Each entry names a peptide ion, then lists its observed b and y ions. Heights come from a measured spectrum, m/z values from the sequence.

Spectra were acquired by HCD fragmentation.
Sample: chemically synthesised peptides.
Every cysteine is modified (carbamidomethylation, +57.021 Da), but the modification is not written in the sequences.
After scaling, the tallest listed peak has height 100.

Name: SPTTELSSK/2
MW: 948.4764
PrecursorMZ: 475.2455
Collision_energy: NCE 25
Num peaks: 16
147.113 4 y1
185.092 39 b2
234.145 5 y2
286.140 5 b3
321.177 8 y3
332.679 3 y6++
383.203 12 y7++
387.187 2 b4
431.729 100 y8++
434.261 10 y4
516.230 2 b5
563.304 18 y5
629.314 2 b6
664.351 34 y6
765.399 58 y7
862.452 3 y8

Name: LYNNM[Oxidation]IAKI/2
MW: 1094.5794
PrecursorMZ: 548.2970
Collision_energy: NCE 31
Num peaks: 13
132.102 18 y1
260.197 41 y2
277.155 33 b2
331.234 19 y3
391.198 5 b3
444.318 12 y4
491.755 6 y8++
591.353 7 y5
652.276 11 b5
705.396 13 y6
819.439 100 y7
836.397 7 b7
982.503 46 y8

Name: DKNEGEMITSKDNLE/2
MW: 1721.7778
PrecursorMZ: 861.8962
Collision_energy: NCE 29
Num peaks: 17
148.060 50 y1
244.129 55 b2
358.172 43 b3
487.215 57 b4
618.309 46 y5
673.279 30 b6
674.806 27 b12++
705.341 54 y6
731.828 59 b13++
804.383 43 y14++
806.389 100 y7
917.403 68 b8
919.473 39 y8
1018.451 20 b9
1050.514 39 y9
1105.483 20 b10
1236.578 48 y11